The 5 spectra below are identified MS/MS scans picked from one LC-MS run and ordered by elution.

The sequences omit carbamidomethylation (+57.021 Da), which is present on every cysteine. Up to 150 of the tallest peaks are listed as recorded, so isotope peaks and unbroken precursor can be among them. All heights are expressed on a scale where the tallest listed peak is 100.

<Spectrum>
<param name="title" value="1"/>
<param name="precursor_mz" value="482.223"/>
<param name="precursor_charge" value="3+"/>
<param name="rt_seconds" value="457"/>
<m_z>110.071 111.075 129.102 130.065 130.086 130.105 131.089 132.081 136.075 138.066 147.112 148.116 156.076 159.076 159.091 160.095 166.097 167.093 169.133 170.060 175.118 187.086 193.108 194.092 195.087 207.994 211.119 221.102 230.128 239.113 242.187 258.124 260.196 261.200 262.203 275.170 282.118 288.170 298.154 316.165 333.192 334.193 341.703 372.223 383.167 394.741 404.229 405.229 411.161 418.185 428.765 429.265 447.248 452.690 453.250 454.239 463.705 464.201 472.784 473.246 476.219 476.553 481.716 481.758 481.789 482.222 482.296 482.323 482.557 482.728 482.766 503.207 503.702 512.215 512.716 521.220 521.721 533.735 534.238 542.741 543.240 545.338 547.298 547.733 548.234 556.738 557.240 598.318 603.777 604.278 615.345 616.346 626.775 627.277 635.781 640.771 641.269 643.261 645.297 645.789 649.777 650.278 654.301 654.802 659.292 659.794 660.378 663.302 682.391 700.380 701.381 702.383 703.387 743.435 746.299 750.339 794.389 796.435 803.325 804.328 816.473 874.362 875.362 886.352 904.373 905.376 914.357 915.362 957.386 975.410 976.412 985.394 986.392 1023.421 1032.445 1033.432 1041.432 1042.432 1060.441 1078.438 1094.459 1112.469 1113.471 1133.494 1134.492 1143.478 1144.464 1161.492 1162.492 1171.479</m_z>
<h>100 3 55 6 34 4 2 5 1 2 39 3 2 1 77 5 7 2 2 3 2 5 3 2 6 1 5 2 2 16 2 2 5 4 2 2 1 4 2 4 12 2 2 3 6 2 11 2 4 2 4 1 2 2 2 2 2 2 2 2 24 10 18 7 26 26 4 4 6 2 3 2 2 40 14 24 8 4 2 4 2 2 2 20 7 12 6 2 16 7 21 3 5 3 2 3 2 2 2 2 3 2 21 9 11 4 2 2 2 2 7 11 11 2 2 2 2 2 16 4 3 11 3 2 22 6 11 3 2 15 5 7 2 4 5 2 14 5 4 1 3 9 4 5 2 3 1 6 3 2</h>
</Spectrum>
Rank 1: HTGGGRESGSDAWK [99%]
Intensity explained: 62%
Bonds covered: 8 of 13
Matched peaks: 147.112 y1, 333.192 y2, 404.229 y3, 663.302 y6, 750.339 y7, 603.777 y12++, 654.301 y13++, 239.113 b2, 463.705 b10++, 1041.432 b11, 521.220 b11++, 1112.469 b12, 556.738 b12++, 649.777 b13++, 129.102 y1-H2O, 130.086 y1-NH3, 316.165 y2-NH3, 645.297 y6-H2O, 645.789 y13-NH3++, 221.102 b2-H2O, 383.167 b8-NH3++, 1023.421 b11-H2O, 512.215 b11-H2O++, 1094.459 b12-H2O, 547.733 b12-H2O++, 640.771 b13-H2O++, 211.119 a2, 476.219 parent-H2O+++, 482.222 parent+++, 159.076 int TG, 230.128 int AW-CO, 258.124 int AW, 110.071 imm. H, 159.091 imm. W, 111.075 imm. H isotope, 130.105 y1-H2O isotope, 131.089 y1-NH3 isotope, 148.116 y1 isotope, 160.095 imm. W isotope, 334.193 y2 isotope, 405.229 y3 isotope, 476.553 parent-H2O+++ isotope, 482.557 parent+++ isotope, 512.716 b11-H2O++ isotope, 521.721 b11++ isotope, 548.234 b12-H2O++ isotope, 557.240 b12++ isotope, 604.278 y12++ isotope, 641.269 b13-H2O++ isotope, 650.278 b13++ isotope, 654.802 y13++ isotope, 1042.432 b11 isotope, 1113.471 b12 isotope

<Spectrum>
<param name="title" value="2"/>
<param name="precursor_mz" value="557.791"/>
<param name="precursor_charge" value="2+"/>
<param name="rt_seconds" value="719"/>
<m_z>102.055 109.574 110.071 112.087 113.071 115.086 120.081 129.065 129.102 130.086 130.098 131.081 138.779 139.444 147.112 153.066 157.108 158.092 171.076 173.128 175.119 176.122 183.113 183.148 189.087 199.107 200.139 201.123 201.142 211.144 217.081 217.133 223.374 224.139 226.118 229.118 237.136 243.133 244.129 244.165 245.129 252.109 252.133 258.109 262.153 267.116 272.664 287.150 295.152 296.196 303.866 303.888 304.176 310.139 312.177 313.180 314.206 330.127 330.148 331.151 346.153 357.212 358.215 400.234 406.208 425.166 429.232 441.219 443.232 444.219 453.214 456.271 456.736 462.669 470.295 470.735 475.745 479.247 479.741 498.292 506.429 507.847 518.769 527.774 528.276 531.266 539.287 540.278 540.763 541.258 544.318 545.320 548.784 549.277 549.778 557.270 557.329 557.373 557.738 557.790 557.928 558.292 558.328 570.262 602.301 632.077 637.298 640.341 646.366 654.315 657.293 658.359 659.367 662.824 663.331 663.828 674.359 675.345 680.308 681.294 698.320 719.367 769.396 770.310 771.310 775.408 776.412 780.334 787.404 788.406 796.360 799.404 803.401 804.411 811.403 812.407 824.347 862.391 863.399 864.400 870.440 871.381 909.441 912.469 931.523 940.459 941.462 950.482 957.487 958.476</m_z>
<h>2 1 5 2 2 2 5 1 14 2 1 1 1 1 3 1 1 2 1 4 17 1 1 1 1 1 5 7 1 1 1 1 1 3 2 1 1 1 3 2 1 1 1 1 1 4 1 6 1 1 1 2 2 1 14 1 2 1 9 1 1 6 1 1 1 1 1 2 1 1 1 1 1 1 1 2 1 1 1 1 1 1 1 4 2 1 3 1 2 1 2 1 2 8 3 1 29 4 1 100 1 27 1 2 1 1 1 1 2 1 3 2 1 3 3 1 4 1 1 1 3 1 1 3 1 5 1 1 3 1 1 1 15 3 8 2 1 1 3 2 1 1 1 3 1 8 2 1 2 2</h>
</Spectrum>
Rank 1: FRIQEEHR [99%]
Intensity explained: 58%
Bonds covered: 6 of 7
Matched peaks: 175.119 y1, 312.177 y2, 441.219 y3, 570.262 y4, 698.320 y5, 811.403 y6, 406.208 y6++, 304.176 b2, 674.359 b5, 803.401 b6, 940.459 b7, 470.735 b7++, 157.108 y1-H2O, 158.092 y1-NH3, 295.152 y2-NH3, 680.308 y5-H2O, 681.294 y5-NH3, 950.482 y7-NH3, 475.745 y7-NH3++, 287.150 b2-NH3, 400.234 b3-NH3, 646.366 a5, 775.408 a6, 912.469 a7, 548.784 parent-H2O++, 549.277 parent-NH3++, 557.790 parent++, 258.109 int QE, 102.055 imm. E, 110.071 imm. H, 112.087 imm. R-NH3, 120.081 imm. F, 176.122 y1 isotope, 313.180 y2 isotope, 549.778 parent-NH3++ isotope, 558.292 parent++ isotope, 776.412 a6 isotope, 804.411 b6 isotope, 812.407 y6 isotope, 941.462 b7 isotope

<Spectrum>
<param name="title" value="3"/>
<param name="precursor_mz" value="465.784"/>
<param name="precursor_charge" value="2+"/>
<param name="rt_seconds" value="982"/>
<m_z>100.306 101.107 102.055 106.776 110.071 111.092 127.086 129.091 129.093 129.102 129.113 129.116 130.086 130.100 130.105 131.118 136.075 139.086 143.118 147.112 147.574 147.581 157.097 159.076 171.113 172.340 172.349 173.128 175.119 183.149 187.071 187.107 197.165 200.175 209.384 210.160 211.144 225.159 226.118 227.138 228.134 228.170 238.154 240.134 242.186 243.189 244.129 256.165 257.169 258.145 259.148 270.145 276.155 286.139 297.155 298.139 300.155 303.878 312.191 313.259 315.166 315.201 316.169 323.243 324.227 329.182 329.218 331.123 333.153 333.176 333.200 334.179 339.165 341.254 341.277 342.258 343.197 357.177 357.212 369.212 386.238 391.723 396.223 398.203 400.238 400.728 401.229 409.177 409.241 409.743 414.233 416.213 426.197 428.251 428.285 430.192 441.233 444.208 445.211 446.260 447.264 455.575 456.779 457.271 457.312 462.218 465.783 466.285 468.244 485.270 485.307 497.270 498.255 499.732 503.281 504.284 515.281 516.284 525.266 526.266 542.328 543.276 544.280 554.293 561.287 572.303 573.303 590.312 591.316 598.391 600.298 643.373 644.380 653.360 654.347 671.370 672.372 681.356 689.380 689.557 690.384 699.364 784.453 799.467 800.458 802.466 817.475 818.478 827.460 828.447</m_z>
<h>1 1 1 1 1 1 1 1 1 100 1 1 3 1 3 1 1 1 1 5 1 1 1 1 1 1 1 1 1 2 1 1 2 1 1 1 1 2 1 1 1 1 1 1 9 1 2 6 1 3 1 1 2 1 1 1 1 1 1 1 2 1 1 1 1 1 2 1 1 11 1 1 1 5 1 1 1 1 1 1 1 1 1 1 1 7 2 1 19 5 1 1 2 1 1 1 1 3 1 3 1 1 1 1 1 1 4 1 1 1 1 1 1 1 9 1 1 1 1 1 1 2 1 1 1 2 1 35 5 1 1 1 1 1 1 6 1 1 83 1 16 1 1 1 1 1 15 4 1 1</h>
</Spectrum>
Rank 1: IKVSGLGEK [99%]
Intensity explained: 87%
Bonds covered: 8 of 8
Matched peaks: 147.112 y1, 276.155 y2, 333.176 y3, 446.260 y4, 503.281 y5, 590.312 y6, 689.380 y7, 817.475 y8, 409.241 y8++, 242.186 b2, 341.254 b3, 428.285 b4, 485.307 b5, 598.391 b6, 784.453 b8, 129.102 y1-H2O, 130.086 y1-NH3, 258.145 y2-H2O, 315.166 y3-H2O, 428.251 y4-H2O, 485.270 y5-H2O, 572.303 y6-H2O, 671.370 y7-H2O, 799.467 y8-H2O, 400.238 y8-H2O++, 400.728 y8-NH3++, 225.159 b2-NH3, 323.243 b3-H2O, 324.227 b3-NH3, 313.259 a3, 457.312 a5, 456.779 parent-H2O++, 457.271 parent-NH3++, 465.783 parent++, 143.118 int GL-CO, 159.076 int GE-CO, 171.113 int GL, 187.071 int GE, 187.107 int VS, 200.175 int KV-CO, 226.118 int VSG-H2O, 228.134 int GLG, 228.170 int KV, 244.129 int VSG, 300.155 int LGE, 315.201 int KVS, 357.177 int GLGE, 357.212 int VSGL, 101.107 imm. K, 102.055 imm. E, 243.189 b2 isotope, 259.148 y2-H2O isotope, 316.169 y3-H2O isotope, 334.179 y3 isotope, 342.258 b3 isotope, 401.229 y8-NH3++ isotope, 409.743 y8++ isotope, 447.264 y4 isotope, 466.285 parent++ isotope, 504.284 y5 isotope, 573.303 y6-H2O isotope, 591.316 y6 isotope, 672.372 y7-H2O isotope, 690.384 y7 isotope, 818.478 y8 isotope

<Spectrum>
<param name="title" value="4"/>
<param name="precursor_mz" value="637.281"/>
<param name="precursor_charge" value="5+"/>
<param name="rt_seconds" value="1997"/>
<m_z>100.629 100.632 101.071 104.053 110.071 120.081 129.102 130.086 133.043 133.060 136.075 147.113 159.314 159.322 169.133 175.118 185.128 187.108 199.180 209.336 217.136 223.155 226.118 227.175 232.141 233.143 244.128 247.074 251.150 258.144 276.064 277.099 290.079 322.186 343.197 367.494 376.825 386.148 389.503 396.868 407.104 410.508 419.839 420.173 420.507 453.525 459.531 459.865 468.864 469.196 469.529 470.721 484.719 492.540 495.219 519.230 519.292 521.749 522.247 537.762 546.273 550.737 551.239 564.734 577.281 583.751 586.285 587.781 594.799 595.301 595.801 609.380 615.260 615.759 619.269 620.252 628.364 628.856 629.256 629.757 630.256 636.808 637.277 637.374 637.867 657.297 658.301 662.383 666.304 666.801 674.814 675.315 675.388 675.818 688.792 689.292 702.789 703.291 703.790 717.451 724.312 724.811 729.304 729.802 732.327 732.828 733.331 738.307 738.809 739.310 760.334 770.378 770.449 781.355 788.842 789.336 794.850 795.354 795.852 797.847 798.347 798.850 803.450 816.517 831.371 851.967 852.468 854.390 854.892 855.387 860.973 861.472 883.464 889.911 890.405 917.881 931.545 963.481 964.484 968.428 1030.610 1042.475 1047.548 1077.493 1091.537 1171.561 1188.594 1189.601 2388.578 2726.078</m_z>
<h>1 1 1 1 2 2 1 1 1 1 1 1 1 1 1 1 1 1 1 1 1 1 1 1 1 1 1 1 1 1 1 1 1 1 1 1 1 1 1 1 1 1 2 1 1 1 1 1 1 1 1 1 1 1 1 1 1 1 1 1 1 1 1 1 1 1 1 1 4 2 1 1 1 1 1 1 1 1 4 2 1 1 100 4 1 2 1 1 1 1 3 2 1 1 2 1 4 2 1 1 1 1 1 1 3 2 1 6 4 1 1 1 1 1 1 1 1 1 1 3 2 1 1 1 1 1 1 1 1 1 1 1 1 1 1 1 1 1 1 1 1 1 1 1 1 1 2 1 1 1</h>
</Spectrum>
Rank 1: HLEDHQAHCEFALMDCPQCQRPFQK [99%]
Intensity explained: 83%
Bonds covered: 19 of 24
Matched peaks: 147.113 y1, 519.292 y4, 675.388 y5, 803.450 y6, 963.481 y7, 1091.537 y8, 546.273 y8++, 1188.594 y9, 594.799 y9++, 396.868 y9+++, 674.814 y10++, 732.327 y11++, 797.847 y12++, 854.390 y13++, 889.911 y14++, 251.150 b2, 495.219 b4, 760.334 b6, 831.371 b7, 968.428 b8, 484.719 b8++, 564.734 b9++, 376.825 b9+++, 629.256 b10++, 419.839 b10+++, 702.789 b11++, 468.864 b11+++, 738.307 b12++, 492.540 b12+++, 794.850 b13++, 917.881 b15++, 129.102 y1-H2O, 130.086 y1-NH3, 258.144 y2-NH3, 537.762 y8-NH3++, 1171.561 y9-NH3, 586.285 y9-NH3++, 666.304 y10-NH3++, 788.842 y12-H2O++, 789.336 y12-NH3++, 620.252 b10-H2O++, 729.304 b12-H2O++, 729.802 b12-NH3++, 223.155 a2, 637.277 parent^5, 185.128 int AL, 226.118 int PQ, 247.074 int MD, 276.064 int DC, 290.079 int CE, 386.148 int CPQ, 407.104 int MDC, 101.071 imm. Q, 104.053 imm. M, 110.071 imm. H, 120.081 imm. F, 133.043 imm. C(cam), 420.173 b10+++ isotope, 420.507 b10+++ 2nd isotope, 469.196 b11+++ isotope, 469.529 b11+++ 2nd isotope, 595.301 y9++ isotope, 595.801 y9++ 2nd isotope, 629.757 b10++ isotope, 630.256 b10++ 2nd isotope, 666.801 y10-NH3++ isotope, 675.315 y10++ isotope, 675.818 y10++ 2nd isotope, 703.291 b11++ isotope, 703.790 b11++ 2nd isotope, 732.828 y11++ isotope, 733.331 y11++ 2nd isotope, 738.809 b12++ isotope, 739.310 b12++ 2nd isotope, 795.354 b13++ isotope, 795.852 b13++ 2nd isotope, 798.347 y12++ isotope, 798.850 y12++ 2nd isotope, 854.892 y13++ isotope, 855.387 y13++ 2nd isotope, 890.405 y14++ isotope, 964.484 y7 isotope, 1189.601 y9 isotope

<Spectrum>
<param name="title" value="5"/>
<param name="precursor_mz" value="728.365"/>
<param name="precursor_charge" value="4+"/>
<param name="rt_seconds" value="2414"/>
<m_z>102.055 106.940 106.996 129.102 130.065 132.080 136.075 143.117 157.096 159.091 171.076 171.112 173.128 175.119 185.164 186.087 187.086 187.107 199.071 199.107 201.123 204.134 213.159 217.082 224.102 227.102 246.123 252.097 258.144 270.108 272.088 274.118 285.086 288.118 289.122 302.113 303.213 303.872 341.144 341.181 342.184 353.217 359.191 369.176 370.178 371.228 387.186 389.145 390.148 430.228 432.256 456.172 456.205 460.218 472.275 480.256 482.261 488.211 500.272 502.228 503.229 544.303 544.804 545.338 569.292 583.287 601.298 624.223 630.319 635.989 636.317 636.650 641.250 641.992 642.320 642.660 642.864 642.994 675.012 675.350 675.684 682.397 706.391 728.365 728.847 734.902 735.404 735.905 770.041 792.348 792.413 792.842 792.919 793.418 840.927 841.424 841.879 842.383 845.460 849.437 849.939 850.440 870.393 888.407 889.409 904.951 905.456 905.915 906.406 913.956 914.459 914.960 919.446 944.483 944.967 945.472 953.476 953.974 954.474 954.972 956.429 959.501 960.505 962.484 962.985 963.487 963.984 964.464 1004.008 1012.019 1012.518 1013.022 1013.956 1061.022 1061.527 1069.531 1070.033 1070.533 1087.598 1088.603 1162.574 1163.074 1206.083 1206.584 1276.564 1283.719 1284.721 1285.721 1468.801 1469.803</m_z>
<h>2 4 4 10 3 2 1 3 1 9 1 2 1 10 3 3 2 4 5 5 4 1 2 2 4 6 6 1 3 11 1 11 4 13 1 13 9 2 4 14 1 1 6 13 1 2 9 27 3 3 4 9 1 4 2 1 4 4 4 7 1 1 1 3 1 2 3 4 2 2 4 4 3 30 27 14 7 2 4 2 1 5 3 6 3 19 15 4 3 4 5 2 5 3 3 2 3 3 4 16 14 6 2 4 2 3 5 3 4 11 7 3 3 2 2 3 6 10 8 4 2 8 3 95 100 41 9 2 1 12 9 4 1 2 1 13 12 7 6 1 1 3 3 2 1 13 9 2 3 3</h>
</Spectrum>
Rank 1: ESAVLSWDVPENDGGAPVKNYHIEKR [99%]
Intensity explained: 85%
Bonds covered: 22 of 25
Matched peaks: 175.119 y1, 303.213 y2, 432.256 y3, 545.338 y4, 682.397 y5, 845.460 y6, 959.501 y7, 480.256 y7++, 1087.598 y8, 544.303 y8++, 1283.719 y10, 706.391 y12++, 1468.801 y13, 734.902 y13++, 792.413 y14++, 849.437 y15++, 913.956 y16++, 962.484 y17++, 641.992 y17+++, 1012.019 y18++, 675.012 y18+++, 1069.531 y19++, 1162.574 y20++, 1206.083 y21++, 217.082 b2, 288.118 b3, 387.186 b4, 500.272 b5, 888.407 b8, 840.927 y15-NH3++, 904.951 y16-H2O++, 953.476 y17-H2O++, 953.974 y17-NH3++, 1061.022 y19-NH3++, 199.071 b2-H2O, 270.108 b3-H2O, 369.176 b4-H2O, 482.261 b5-H2O, 569.292 b6-H2O, 870.393 b8-H2O, 102.055 a1, 359.191 a4, 472.275 a5, 728.365 parent++++, 143.117 int AV-CO, 171.112 int AV, 173.128 int LS-CO, 185.164 int VL-CO, 186.087 int GGA, 199.107 int PE-CO, 201.123 int LS, 213.159 int VL, 227.102 int PE, 246.123 int SW-CO, 258.144 int EK, 274.118 int SW, 302.113 int WD, 341.144 int PEN, 353.217 int IEK-H2O, 371.228 int IEK, 389.145 int SWD, 456.172 int PEND, 488.211 int SWDV, 502.228 int LSWD, 136.075 imm. Y, 159.091 imm. W, 289.122 b3 isotope, 370.178 b4-H2O isotope, 390.148 int SWD isotope, 503.229 int LSWD isotope, 544.804 y8++ isotope, 642.320 y17+++ isotope, 642.660 y17+++ 2nd isotope, 642.994 y17+++ 3rd isotope, 675.350 y18+++ isotope, 675.684 y18+++ 2nd isotope, 735.404 y13++ isotope, 735.905 y13++ 2nd isotope, 792.919 y14++ isotope, 793.418 y14++ 2nd isotope, 841.424 y15-NH3++ isotope, 849.939 y15++ isotope, 850.440 y15++ 2nd isotope, 889.409 b8 isotope, 905.456 y16-H2O++ isotope, 914.459 y16++ isotope, 914.960 y16++ 2nd isotope, 954.474 y17-NH3++ isotope, 954.972 y17-NH3++ 2nd isotope, 960.505 y7 isotope, 962.985 y17++ isotope, 963.487 y17++ 2nd isotope, 963.984 y17++ 3rd isotope, 1012.518 y18++ isotope, 1013.022 y18++ 2nd isotope, 1061.527 y19-NH3++ isotope, 1070.033 y19++ isotope, 1070.533 y19++ 2nd isotope, 1088.603 y8 isotope, 1206.584 y21++ isotope, 1284.721 y10 isotope, 1285.721 y10 2nd isotope, 1469.803 y13 isotope

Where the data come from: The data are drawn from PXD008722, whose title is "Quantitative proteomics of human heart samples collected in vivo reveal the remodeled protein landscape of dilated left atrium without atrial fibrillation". The sample was sourced from Homo sapiens. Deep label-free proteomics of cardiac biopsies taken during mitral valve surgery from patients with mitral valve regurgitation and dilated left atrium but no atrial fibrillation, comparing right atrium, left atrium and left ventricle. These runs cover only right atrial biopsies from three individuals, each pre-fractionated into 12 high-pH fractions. Conditions of this sample: material: right atrium biopsy; clinical group: mitral valve regurgitation; fraction: 11. The protease used was trypsin. Peptides were fragmented with HCD and the spectra were recorded on Q Exactive.